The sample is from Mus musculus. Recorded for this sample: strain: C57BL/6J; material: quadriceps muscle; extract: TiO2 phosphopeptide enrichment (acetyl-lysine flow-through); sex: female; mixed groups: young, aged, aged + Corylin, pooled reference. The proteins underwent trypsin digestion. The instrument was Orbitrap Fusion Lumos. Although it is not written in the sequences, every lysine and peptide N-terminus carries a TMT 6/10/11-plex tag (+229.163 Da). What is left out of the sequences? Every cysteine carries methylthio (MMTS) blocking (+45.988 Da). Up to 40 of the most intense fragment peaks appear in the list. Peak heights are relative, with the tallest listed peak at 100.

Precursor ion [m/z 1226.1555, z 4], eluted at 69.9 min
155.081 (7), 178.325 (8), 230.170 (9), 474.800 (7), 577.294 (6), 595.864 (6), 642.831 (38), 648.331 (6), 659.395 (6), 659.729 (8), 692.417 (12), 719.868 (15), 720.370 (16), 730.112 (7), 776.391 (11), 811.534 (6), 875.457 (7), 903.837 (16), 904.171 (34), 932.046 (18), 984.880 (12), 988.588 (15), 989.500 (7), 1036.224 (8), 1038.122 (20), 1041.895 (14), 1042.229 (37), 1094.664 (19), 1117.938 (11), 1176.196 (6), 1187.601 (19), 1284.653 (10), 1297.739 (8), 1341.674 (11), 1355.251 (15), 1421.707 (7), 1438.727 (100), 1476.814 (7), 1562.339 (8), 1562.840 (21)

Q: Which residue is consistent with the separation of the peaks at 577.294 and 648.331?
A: Subtraction gives 71.037, which matches the residue mass of alanine (A) (71.037).

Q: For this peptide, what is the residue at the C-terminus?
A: The residue is arginine (R).

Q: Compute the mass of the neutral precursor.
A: 4900.593 Da, from (m/z − 1.00728) × 4.

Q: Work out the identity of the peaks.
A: 577.294: y5 | 648.331: y6 | 776.391: y7 | 875.457: y8 | 989.500: y9 | 1187.601: y11 | 1284.653: y12 | 642.831: y12(2+) | 1341.674: y13 | 1438.727: y14 | 719.868: y14(2+) | 811.534: b5 | 474.800: b6(2+) | 595.864: b8(2+) | 932.046: b12(2+) | 988.588: b13(2+) | 659.395: b13(3+) | 1038.122: b14(2+) | 692.417: b14(3+) | 1094.664: b15(2+) | 730.112: b15(3+) | 1176.196: b16(2+) | 1297.739: b18(2+) | 1355.251: b19(2+) | 903.837: b19(3+) | 1562.339: b23(2+) | 1041.895: b23(3+) | 1421.707: y14-NH3 | 155.081: internal PG | 230.170: whole tag | 659.729: b13(3+) isotope | 720.370: y14(2+) isotope | 904.171: b19(3+) isotope | 1042.229: b23(3+) isotope | 1562.840: b23(2+) isotope

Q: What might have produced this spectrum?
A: RLQAIHLEGEKEIVIYQDDLEGDVQIPGPPTNVQASEVSR [firm, 99%]

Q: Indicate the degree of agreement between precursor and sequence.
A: The computed m/z is 1226.1567; the error is therefore -1.0 ppm.

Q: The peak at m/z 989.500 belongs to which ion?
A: m/z: 989.500 | Ion: y9 | Description: the last 9 residues (NVQASEVSR), charge 1+

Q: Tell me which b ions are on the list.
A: b5, b6, b8, b12, b13, b14, b15, b16, b18, b19 and b23.